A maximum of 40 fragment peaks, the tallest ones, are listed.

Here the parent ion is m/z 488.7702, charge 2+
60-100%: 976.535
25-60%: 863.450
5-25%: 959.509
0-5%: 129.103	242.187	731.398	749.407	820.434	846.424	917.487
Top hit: REAAFRNI, probability 90%
PTMs: none
Molecular formula: C42H69N15O12
Cleavages seen: 2 of 7
Species: Homo sapiens
Observed mass: 975.526 Da
Order taken from the database: E2-R6, N7-I8
Explained peaks: 976.54 precursor, 731.40 b6, 820.43 y7

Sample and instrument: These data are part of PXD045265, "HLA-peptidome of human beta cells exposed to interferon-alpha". The sample comes from Homo sapiens. Sample details: strain: ECN90 beta-cell line; material: pancreatic beta cells; treatment: interferon-alpha; fraction: odd HPLC fractions pool. Proteolytic digestion was not part of the sample preparation. Measured on Q Exactive HF.